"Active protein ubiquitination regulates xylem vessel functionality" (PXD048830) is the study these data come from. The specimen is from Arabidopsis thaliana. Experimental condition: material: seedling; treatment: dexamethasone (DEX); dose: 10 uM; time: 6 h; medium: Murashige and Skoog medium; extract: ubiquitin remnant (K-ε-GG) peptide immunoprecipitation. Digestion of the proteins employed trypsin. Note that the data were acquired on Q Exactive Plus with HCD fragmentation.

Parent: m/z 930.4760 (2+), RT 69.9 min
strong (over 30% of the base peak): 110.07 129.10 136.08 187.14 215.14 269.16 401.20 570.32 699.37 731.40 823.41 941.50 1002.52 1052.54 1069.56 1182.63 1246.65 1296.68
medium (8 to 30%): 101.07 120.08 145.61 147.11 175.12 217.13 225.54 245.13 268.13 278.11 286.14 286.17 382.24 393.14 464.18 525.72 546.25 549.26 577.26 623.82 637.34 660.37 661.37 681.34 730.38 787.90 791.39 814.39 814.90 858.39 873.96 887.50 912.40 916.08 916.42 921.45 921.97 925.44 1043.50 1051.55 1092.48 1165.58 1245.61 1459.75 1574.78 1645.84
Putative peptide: TLADYNIQK(+114.04)ESTLHL, 0.99
Modified residues: a diglycine remnant of ubiquitin on K9
Calculated monoisotopic mass: 1858.9425 Da
Precursor mass error: -2.7 ppm
Matched intensity: 61%
Bonds covered: 11 of 14
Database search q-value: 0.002
Termini: one end was not made by the enzyme
Peak identities: 269.16 (y2), 382.24 (y3), 570.32 (y5), 699.37 (y6), 941.50 (y7), 1069.56 (y8), 1182.63 (y9), 1296.68 (y10), 1459.75 (y11), 730.38 (y11++), 1574.78 (y12), 787.90 (y12++), 1645.84 (y13), 823.41 (y13++), 215.14 (b2), 286.17 (b3), 401.20 (b4), 791.39 (b7), 1051.55 (y8-H2O), 1052.54 (y8-NH3), 814.39 (y13-H2O++), 814.90 (y13-NH3++), 546.25 (b5-H2O), 187.14 (a2), 921.97 (parent-NH3++), 278.11 (YN internal), 393.14 (DYN internal), 464.18 (ADYN internal), 101.07 (immonium Q), 110.07 (immonium H), 136.08 (immonium Y)